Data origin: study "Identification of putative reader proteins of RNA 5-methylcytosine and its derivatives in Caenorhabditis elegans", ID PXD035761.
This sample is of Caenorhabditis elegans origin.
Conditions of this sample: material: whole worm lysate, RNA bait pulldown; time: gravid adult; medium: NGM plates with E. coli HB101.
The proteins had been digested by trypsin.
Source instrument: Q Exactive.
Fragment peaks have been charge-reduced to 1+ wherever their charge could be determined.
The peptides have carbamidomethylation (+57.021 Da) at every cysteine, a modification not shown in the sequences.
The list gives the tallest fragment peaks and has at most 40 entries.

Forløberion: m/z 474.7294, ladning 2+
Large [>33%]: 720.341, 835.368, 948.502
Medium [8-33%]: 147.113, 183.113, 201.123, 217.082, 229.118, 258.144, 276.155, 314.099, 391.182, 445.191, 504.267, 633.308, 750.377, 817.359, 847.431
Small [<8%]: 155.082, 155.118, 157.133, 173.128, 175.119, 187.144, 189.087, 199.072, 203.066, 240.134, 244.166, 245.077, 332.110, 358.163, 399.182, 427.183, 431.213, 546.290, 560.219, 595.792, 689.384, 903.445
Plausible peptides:
#1 IDSEIDEK - 99%
Modified residues: none | Molecular formula: C39H65N9O18 | Precursor mass error: -0.5 ppm | Explained intensity: 74% | Bonds covered: 7 of 7 | From protein: AMPK1_CBM domain-containing protein (CELE_F46H5.7, H2L049) | Species: Caenorhabditis elegans | Observed mass: 947.444 Da | Residues whose order the peaks leave open: none
Annotated peaks:
ion	m/z
y7	835.368
y6	720.341
y2	276.155
y2-H2O	258.144
a2	201.123
b2	229.118
y3	391.182
y1	147.113
y4	504.267
y7-H2O	817.359
int(SE)	217.082
int(DSE-H2O)	314.099
y5	633.308
b4	445.191
int(DSE)	332.110
b4-H2O	427.183
int(EID)	358.163
int(DE)	245.077
int(SE-H2O)	199.072
int(DS)	203.066
int(SE-CO)	189.087